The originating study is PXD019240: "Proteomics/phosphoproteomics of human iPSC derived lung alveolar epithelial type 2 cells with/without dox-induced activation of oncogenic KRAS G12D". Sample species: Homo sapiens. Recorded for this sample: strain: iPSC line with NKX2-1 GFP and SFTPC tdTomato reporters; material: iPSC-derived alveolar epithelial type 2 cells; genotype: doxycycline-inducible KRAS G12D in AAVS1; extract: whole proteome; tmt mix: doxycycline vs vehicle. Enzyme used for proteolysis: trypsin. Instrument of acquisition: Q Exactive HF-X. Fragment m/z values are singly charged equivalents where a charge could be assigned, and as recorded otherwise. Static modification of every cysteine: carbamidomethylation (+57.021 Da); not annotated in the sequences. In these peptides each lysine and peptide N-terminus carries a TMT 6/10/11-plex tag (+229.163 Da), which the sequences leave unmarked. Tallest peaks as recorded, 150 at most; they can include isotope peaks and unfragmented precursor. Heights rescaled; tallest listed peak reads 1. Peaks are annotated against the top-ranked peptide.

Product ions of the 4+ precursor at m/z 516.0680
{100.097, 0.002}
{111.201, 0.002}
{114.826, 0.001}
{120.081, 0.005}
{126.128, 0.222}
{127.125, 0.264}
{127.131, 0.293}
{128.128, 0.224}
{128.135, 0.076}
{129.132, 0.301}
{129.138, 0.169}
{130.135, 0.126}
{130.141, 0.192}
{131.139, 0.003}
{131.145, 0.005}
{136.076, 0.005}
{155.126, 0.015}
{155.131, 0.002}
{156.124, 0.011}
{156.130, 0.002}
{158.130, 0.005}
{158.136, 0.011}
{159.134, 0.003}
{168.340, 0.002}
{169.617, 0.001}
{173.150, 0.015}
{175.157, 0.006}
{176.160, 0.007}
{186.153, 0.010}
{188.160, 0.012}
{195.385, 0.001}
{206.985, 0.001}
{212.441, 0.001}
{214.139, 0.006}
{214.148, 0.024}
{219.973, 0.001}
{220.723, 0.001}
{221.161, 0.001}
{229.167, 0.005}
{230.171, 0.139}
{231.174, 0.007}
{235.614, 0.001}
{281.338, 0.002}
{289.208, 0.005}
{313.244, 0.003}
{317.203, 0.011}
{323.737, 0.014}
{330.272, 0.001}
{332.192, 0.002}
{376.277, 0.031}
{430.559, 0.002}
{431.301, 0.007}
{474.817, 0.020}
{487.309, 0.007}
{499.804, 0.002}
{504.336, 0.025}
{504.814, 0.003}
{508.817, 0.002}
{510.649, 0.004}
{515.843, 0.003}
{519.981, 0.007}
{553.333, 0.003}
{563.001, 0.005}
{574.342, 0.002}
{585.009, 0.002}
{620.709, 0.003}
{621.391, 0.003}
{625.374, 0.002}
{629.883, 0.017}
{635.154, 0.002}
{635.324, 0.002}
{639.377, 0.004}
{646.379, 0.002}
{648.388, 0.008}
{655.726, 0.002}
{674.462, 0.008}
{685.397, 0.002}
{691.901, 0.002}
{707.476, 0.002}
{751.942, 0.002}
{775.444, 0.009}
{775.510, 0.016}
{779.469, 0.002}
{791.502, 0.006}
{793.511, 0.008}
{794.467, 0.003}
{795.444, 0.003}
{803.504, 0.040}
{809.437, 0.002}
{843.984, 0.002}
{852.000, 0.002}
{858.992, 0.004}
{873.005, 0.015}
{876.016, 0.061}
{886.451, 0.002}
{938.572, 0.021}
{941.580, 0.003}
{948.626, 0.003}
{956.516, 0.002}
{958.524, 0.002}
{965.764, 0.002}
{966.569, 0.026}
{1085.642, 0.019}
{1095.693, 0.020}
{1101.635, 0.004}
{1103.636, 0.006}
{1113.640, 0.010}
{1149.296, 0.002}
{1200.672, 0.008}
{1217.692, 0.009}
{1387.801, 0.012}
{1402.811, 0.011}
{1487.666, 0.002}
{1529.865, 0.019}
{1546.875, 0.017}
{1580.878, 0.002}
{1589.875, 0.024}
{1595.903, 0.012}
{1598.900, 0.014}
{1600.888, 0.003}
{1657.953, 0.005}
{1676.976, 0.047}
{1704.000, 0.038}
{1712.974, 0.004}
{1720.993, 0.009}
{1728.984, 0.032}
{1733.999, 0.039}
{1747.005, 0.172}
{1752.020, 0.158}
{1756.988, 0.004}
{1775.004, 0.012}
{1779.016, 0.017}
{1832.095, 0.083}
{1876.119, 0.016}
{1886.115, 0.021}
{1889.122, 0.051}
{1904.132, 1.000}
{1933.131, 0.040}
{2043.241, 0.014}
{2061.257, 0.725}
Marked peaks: y1 = 376.277; y2 = 504.336; y3 2+ = 431.301; y4 = 948.626; y4 2+ = 474.817; y5 = 1095.693; y6 2+ = 629.883; y7 = 1387.801; b1 = 317.203; b2 = 674.462; b3 = 803.504; b4 = 966.569; b5 = 1113.640; b6 = 1200.672; b7 2+ = 779.469; b7 3+ = 519.981; y2-NH3 = 487.309; y7-H2O 2+ = 685.397; a1 = 289.208; a3 = 775.510; a4 = 938.572; a5 = 1085.642; precursor = 2061.257; imm. F = 120.081; imm. Y = 136.076; intact tag = 230.171; tag reporter = 126.128; tag reporter = 127.125; tag reporter = 127.131; tag reporter = 128.128; tag reporter = 128.135; tag reporter = 129.132; tag reporter = 129.138; tag reporter = 130.135; tag reporter = 130.141; tag reporter = 131.139; tag reporter = 131.145; intact tag 13C = 231.174
Match: SKEYFSKQK
Estimated probability: 90%
Bond coverage: 8 of 8
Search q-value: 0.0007